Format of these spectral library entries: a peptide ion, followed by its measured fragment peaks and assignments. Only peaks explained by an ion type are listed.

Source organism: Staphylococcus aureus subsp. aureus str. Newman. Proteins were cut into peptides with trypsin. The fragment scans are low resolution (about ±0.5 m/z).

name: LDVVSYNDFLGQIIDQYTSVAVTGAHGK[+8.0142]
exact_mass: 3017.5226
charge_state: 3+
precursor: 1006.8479
mass: [328.2, 578.5, 579.4, 748.5, 778.0, 791.6, 834.8, 927.2, 930.9, 983.8, 992.8, 1035.8, 1036.8, 1057.4, 1114.9, 1171.9, 1244.4, 1253.5, 1297.0, 1326.8, 1346.6, 1441.9]
RelativeIntensity: [2, 4, 1, 8, 4, 1, 3, 32, 4, 15, 2, 4, 2, 11, 22, 30, 2, 39, 100, 3, 27, 3]
ann: ["b3", "y6", "y6 M+1", "y8", "y15 2+", "b7", "y16 2+", "y18 2+", "y26 3+", "y19 2+ or b17-H2O 2+", "b17 2+", "y11", "y11 M+1", "y20 2+", "y21 2+", "y22 2+ or b21 2+", "y23-H2O 2+", "y23 2+", "y24 2+", "y13", "y25 2+", "y14"]
Confidence in the match: near certain, 99%